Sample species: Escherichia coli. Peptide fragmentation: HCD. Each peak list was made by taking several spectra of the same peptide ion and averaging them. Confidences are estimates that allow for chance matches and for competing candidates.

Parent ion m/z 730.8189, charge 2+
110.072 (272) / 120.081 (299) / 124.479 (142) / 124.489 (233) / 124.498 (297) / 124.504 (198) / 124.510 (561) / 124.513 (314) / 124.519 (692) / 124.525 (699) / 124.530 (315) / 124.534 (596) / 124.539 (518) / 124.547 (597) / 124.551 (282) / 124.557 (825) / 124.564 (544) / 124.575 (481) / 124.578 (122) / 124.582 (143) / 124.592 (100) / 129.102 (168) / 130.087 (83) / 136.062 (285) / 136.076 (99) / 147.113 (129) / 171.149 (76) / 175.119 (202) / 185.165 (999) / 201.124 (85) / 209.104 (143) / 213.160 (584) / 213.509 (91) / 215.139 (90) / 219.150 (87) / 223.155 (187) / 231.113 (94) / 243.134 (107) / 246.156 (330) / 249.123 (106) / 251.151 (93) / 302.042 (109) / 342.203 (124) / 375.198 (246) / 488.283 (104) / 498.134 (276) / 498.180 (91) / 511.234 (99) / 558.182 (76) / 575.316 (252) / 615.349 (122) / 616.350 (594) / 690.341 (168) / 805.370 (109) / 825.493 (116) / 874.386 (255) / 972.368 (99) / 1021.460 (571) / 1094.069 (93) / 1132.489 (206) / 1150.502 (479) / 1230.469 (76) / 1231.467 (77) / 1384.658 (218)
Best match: VIEFS(ph)DDSIEAR
Estimated probability: 99%
Modifications: phosphorylation on S5
Elemental formula: C59H94N15O26P
Explained intensity: 30%
Bonds covered: 10 of 11
Protein's organism: Escherichia coli
Ions assigned: a2 = 185.17, b2 = 213.16, y9-H3PO4 = 1021.46, y10-H3PO4 = 1150.50, y2 = 246.16, imm F = 120.08, y8-H3PO4 = 874.39, y5 = 575.32, y3 = 375.20, y1 = 175.12, y6 = 690.34, b3 = 342.20, y7 = 805.37, y4 = 488.28, y8 = 972.37, y9-H3PO4^2+ = 511.23, y10-H2O M+1 = 1231.47, y10-H2O = 1230.47